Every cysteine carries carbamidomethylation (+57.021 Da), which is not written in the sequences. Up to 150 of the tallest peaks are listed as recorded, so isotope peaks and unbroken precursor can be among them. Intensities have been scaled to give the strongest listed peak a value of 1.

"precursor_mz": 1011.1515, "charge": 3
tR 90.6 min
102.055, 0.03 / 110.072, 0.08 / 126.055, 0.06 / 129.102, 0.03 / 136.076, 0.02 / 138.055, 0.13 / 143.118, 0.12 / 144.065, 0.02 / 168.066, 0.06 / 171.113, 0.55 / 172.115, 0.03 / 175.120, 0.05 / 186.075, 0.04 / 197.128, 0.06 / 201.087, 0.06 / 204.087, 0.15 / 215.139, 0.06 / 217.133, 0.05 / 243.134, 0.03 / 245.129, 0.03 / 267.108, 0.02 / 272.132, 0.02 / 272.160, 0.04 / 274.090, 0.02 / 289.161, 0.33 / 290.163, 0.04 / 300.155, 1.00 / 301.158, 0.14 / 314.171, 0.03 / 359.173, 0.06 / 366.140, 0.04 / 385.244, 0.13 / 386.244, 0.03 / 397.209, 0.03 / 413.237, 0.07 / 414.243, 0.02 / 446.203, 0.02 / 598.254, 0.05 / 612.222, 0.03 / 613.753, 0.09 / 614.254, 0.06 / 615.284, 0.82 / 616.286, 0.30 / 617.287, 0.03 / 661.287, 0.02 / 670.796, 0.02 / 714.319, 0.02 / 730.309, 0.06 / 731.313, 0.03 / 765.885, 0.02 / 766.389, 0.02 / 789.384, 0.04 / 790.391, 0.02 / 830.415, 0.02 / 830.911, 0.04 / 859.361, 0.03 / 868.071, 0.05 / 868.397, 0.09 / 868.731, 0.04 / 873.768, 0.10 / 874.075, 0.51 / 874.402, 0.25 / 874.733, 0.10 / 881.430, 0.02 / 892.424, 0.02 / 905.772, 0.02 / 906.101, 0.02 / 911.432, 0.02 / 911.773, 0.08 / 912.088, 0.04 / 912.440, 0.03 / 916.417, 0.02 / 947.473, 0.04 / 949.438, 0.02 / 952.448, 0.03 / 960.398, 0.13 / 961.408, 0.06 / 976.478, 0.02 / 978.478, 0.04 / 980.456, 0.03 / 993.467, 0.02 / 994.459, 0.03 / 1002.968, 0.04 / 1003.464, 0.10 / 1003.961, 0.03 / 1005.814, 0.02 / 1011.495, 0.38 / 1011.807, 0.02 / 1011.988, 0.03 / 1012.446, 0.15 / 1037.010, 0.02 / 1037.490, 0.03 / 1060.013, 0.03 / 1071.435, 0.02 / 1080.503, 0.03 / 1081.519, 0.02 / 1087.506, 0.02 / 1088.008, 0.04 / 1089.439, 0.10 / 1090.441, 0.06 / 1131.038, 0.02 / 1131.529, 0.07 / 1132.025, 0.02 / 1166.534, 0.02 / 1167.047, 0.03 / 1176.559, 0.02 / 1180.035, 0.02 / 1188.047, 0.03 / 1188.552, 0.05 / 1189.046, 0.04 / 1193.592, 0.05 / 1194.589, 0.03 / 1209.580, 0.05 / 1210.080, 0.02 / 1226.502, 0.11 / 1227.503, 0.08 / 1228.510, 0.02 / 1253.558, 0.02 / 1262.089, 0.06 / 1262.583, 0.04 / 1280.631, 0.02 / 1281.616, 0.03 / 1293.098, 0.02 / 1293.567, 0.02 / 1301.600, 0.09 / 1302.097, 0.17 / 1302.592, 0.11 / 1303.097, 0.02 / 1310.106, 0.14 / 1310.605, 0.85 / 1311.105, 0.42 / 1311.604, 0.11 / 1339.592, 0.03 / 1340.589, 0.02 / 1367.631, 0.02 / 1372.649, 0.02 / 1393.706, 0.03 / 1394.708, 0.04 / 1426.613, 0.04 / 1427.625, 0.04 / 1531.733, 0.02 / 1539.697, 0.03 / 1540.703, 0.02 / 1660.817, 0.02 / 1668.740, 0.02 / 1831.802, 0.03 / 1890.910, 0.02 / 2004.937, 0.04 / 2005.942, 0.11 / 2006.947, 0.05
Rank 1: VAEIPFNSTNKYQLSIHETEDPNDNR - secure
Monoisotopic mass: 3030.4319 Da
Matched intensity: 52%
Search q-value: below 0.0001
Source protein: Sodium/potassium-transporting ATPase subunit alpha-3 (Atp1a3, Q6PIC6)
Residues: 467-492
Protein's organism: Mus musculus
Order not fixed by the main ion series: V1-A2, P5-F6, T9-Q13, P22-D24
Fragment annotation:
102.055: immonium E
110.072: immonium H
136.076: immonium Y
143.118: a2
171.113: b2
172.115: b2 isotope
175.120: y1
201.087: internal-AE
215.139: internal-EI-CO
217.133: internal-PF-CO
243.134: internal-EI
245.129: internal-PF
267.108: internal-HE
272.132: y2-NH3
272.160: a3
289.161: y2
290.163: y2 isotope
300.155: b3
301.158: b3 isotope
314.171: internal-AEI
359.173: internal-PFN
385.244: a4
386.244: a4 isotope
413.237: b4
414.243: b4 isotope
446.203: internal-PFNS
598.254: y5-NH3
613.753: y10^2+
614.254: y10^2+ isotope
615.284: y5
616.286: y5 isotope
617.287: y5 2nd isotope
661.287: y11-H2O^2+
730.309: y6
731.313: y6 isotope
859.361: y7
911.432: y23^3+
960.398: y8
961.408: y8 isotope
1071.435: y9-H2O
1087.506: y18^2+
1088.008: y18^2+ isotope
1089.439: y9
1090.441: y9 isotope
1131.038: y19^2+
1188.047: y20^2+
1188.552: y20^2+ isotope
1189.046: y20^2+ 2nd isotope
1226.502: y10
1227.503: y10 isotope
1228.510: y10 2nd isotope
1301.600: y22-NH3^2+
1302.097: y22-NH3^2+ isotope
1302.592: y22-NH3^2+ 2nd isotope
1303.097: y22-NH3^2+ 3rd isotope
1310.106: y22^2+
1339.592: y11
1340.589: y11 isotope
1426.613: y12
1427.625: y12 isotope
1539.697: y13
1540.703: y13 isotope

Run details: Sample from Mus musculus. Experimental condition: genotype: wild type; material: forebrain; extract: integral membrane fraction (carbonate-extracted); time: adult. The digesting enzyme was trypsin.